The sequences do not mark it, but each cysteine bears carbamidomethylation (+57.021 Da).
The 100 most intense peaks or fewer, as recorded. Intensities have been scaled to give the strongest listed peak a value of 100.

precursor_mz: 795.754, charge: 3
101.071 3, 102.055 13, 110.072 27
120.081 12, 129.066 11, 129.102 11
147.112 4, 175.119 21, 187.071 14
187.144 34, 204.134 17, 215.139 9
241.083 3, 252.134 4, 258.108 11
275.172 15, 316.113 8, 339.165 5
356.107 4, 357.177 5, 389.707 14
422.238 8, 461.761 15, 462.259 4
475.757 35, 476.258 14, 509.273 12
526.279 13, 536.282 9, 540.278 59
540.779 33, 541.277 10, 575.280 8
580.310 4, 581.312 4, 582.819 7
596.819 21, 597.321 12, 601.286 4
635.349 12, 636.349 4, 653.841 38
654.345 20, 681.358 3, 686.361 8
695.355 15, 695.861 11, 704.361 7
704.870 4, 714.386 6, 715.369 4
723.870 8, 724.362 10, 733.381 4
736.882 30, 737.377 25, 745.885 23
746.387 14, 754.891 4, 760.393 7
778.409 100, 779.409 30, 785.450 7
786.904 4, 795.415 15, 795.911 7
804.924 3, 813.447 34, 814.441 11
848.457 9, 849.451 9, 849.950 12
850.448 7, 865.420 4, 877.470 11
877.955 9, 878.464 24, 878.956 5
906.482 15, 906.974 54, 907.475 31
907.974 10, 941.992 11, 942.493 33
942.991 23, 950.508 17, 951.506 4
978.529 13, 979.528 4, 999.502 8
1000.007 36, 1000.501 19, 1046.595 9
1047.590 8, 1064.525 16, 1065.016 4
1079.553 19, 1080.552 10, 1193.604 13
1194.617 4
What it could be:
- TIDDRIVHELNTTVPTASFAGK [confident]
Modifications: none
Elemental formula: C104H169N29O35
Bonds covered: 18 of 21
From protein: Protein MIX23 (MIX23, Q4VC31)
Organism: Homo sapiens
Measured neutral mass: 2384.240 Da
Stretches of unproven order: T1-I2, D3-R5
Assigned peaks: 101.071 (AG-28 internal), 102.055 (immonium E), 110.072 (immonium H), 120.081 (immonium F), 129.066 (AG internal), 129.102 (y1-18), 147.112 (y1), 187.144 (a2), 204.134 (y2), 215.139 (b2), 275.172 (y3), 339.165 (ELN-18 internal), 357.177 (ELN internal), 389.707 (y8(2+)), 422.238 (y4), 475.757 (b8(2+)), 476.258 (b8(2+)+i), 509.273 (y5), 540.278 (b9(2+)), 540.779 (b9(2+)+i), 541.277 (b9(2+)+2i), 575.280 (PTASFA internal), 580.310 (y6), 596.819 (b10(2+)), 597.321 (b10(2+)+i), 601.286 (b5), 653.841 (b11(2+)), 654.345 (b11(2+)+i), 681.358 (y7), 695.355 (b12-18(2+)), 695.861 (b12-18(2+)+i), 704.361 (b12(2+)), 714.386 (b6), 745.885 (b13-18(2+)), 746.387 (b13-18(2+)+i), 754.891 (b13(2+)), 760.393 (y8-18), 778.409 (y8), 779.409 (y8+i), 785.450 (a7), 786.904 (y15(2+)), 813.447 (b7), 877.470 (y9), 950.508 (b8), 951.506 (b8+i), 978.529 (y10), 979.528 (y10+i), 1079.553 (b9), 1080.552 (b9+i), 1193.604 (y12), 1194.617 (y12+i)

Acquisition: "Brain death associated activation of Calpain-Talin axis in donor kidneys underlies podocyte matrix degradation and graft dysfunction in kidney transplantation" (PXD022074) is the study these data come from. Sample origin: Homo sapiens. Conditions of this sample: run type: fraction series; material: kidney cortex biopsy, pooled; fraction: gel slice 22. The digestion used trypsin. Source instrument: Q Exactive HF.